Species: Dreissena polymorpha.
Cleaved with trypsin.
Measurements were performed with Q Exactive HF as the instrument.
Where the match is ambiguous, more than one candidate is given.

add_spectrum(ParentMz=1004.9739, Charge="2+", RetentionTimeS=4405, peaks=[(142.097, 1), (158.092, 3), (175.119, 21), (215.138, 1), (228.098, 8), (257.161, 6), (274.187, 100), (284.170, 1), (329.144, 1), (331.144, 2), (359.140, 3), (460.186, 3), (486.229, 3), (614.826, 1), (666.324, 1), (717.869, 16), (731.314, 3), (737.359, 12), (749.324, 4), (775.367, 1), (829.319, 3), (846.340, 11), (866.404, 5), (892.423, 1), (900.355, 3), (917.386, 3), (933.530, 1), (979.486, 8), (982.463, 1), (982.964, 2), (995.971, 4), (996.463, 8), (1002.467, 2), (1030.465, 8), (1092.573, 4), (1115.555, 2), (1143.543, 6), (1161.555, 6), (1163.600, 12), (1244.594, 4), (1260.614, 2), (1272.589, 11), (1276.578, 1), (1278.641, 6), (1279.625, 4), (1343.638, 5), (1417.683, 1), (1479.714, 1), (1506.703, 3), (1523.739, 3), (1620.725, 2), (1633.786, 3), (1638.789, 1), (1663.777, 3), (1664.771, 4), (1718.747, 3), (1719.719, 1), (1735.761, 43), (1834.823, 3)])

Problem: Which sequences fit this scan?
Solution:
1. (+42.01)-ANMTDRDAIIEAYNDVR 99%

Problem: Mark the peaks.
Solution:
158.092,y1-NH3
175.119,y1
228.098,b2
257.161,y2-NH3
274.187,y2
329.144,NDV internal
331.144,a3
359.140,b3
460.186,b4
486.229,y4-NH3
666.324,y5
717.869,y12²⁺
731.314,b6
737.359,y6
829.319,b7-NH3
846.340,b7
866.404,y7
900.355,b8-NH3
917.386,b8
979.486,y8
995.971,parent-H2O²⁺
996.463,parent-NH3²⁺
1002.467,a9
1030.465,b9
1092.573,y9
1115.555,a10
1143.543,b10
1163.600,y10
1244.594,a11
1260.614,y11-H2O
1272.589,b11
1278.641,y11
1343.638,b12
1506.703,b13
1620.725,b14
1633.786,y14-NH3
1718.747,b15-NH3
1735.761,b15
1834.823,b16

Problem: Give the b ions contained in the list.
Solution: b2, b3, b4, b6, b7, b8, b9, b10, b11, b12, b13, b14, b15 and b16.

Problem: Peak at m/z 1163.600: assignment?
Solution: The ion at m/z 1163.600 is y10, corresponding to the last 10 residues (AIIEAYNDVR), charge 1+.